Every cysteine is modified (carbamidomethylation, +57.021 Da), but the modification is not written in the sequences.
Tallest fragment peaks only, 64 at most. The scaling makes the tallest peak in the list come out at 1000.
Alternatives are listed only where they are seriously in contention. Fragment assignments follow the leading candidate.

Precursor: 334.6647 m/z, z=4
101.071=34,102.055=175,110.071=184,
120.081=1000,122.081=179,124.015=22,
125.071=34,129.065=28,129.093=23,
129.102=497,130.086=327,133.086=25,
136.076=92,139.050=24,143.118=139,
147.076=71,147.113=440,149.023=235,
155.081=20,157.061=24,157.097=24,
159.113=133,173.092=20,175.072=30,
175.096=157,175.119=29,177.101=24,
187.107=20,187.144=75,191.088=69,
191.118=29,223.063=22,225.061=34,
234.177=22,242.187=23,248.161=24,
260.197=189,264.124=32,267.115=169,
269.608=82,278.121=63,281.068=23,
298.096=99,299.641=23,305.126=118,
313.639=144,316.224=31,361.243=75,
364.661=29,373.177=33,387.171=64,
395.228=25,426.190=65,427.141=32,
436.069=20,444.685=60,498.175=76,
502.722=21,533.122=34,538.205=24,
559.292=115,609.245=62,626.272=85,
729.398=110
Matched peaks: 147.113 is y1, 260.197 is y2, 361.243 is y3, 426.190 is b3, 278.121 is b4++, 626.272 is b5, 313.639 is b5++, 387.171 is b6++, 444.685 is b7++, 129.102 is y1-H2O, 130.086 is y1-NH3, 242.187 is y2-H2O, 538.205 is b4-NH3, 269.608 is b4-NH3++, 609.245 is b5-NH3, 305.126 is b5-NH3++, 298.096 is int(CH), 427.141 is int(CHE), 498.175 is int(CHEA), 102.055 is imm. E, 110.071 is imm. H, 120.081 is imm. F
Top candidate: KCHEAFDSTLK (99%)
Modifications: only the fixed ones
Theoretical neutral mass: 1334.6289 Da
Error: +0.6 ppm
Bonds covered: 8 of 10
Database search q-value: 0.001
Precursor neutral mass: 1334.630 Da
Residues whose order the peaks leave open: K1-H3

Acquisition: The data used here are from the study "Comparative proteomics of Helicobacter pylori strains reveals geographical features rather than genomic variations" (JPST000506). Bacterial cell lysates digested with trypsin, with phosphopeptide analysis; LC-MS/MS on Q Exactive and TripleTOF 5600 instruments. Sample details: organism: Helicobacter pylori. Enzymatic digestion was performed using trypsin.